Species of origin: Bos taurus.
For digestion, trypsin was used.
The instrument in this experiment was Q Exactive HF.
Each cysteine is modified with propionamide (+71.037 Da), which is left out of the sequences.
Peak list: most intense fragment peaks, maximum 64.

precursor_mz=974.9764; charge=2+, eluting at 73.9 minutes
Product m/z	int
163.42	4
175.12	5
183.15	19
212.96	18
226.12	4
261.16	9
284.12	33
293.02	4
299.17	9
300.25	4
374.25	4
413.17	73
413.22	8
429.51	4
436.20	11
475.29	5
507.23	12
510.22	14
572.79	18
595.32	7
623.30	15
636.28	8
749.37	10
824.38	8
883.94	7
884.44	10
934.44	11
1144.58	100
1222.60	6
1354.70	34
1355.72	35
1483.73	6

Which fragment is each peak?
ion	m/z
y1	175.12
y3	436.20
y4	507.23
y5	636.28
y6	749.37
y8	934.44
y10	1144.58
y10++	572.79
y12	1354.70
y13	1483.73
y16++	883.94
internal APG	226.12
internal PGE	284.12
internal LGQ	299.17
internal PGEE	413.17
internal PGEEP	510.22
internal PGEEPI	623.30
y16++ isotope	884.44

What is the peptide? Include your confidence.
[Gln->pyro-Glu]-QAPGEEPIPLGQLEASCR 0.99

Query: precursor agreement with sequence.
Calc. m/z 974.9753, error +1.1 ppm.

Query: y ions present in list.
y1, y3, y4, y5, y6, y8, y10, y12, y13 and y16.

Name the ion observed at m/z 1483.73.
m/z: 1483.73 | Ion: y13 | Description: the last 13 residues (EPIPLGQLEASCR), charge 1+